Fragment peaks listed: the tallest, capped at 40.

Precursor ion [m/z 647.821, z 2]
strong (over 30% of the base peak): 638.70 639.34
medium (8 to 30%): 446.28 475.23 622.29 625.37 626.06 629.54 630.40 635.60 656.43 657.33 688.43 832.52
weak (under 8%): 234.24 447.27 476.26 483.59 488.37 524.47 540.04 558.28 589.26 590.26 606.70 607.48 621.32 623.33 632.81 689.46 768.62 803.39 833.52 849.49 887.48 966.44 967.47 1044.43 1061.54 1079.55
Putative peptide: QSIYM[+15.9949]PLPDSK
Est. probability: 0.99
Formula: C57H91N13O19S; Calculated monoisotopic mass: 1293.6275 Da; Backbone bonds with an ion: 6 of 10; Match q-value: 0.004; Measured neutral mass: 1293.627 Da; Residues the ladder does not order: Q1-S2, P6-L7, P8-D9, S10-K11
Marked peaks:
- y2, 234.24
- y4, 446.28
- y4+i, 447.27
- b4-17, 475.23
- b5-18, 621.32
- b5-17, 622.29
- b5-17+i, 623.33
- precursor-18^2, 638.70
- y6, 656.43
- y6+i, 657.33
- y7, 803.39
- b7-17, 832.52
- b7-17+i, 833.52
- b7, 849.49
- y8, 966.44
- y8+i, 967.47
- b9-17, 1044.43
- y9, 1079.55

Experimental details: Species in the dataset: Bathymodiolus thermophilus and Bathymodiolus azoricus. Conditions of this sample: material: gill tissue. The proteins were cleaved with trypsin. Fragments were measured at unit resolution, so match them within 0.5 m/z.